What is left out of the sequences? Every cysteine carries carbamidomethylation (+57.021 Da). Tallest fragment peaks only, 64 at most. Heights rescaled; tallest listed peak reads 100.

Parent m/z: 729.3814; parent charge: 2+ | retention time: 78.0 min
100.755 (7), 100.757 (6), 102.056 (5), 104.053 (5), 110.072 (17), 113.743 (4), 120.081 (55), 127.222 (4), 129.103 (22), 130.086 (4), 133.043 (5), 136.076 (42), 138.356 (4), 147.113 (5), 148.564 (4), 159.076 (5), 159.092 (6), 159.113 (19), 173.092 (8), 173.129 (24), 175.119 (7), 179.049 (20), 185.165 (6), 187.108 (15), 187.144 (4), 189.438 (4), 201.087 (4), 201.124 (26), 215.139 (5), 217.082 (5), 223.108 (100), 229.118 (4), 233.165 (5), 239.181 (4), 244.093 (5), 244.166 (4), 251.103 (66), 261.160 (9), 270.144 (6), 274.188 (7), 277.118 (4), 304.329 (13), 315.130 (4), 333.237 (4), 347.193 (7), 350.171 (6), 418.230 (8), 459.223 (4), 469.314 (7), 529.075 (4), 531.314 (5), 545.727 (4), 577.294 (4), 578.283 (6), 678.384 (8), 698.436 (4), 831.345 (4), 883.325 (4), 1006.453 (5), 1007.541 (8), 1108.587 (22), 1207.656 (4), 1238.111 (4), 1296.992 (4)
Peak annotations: 147.113 is y1 | 347.193 is y3 | 418.230 is y4 | 531.314 is y5 | 678.384 is y6 | 1007.541 is y9 | 1108.587 is y10 | 1207.656 is y11 | 251.103 is b2 | 350.171 is b3 | 129.103 is y1-H2O | 130.086 is y1-NH3 | 223.108 is a2 | 173.092 is internal AE-CO | 173.129 is internal VT-CO | 201.087 is internal AE | 201.124 is internal VT | 217.082 is internal SE | 233.165 is internal IF-CO | 261.160 is internal IF | 102.056 is immonium E | 120.081 is immonium F | 136.076 is immonium Y
Putative peptide: SYVTSEIFLAAEK
Probability: 99%
Also possible: nothing close
Theoretical neutral mass: 1456.7450 Da
Mass error: +2.3 ppm
Neutral mass: 1456.748 Da
Order taken from the database: S1-Y2, S5-I7, A11-E12

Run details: Cleavage enzyme: trypsin. Mass spectrometer used: Q Exactive.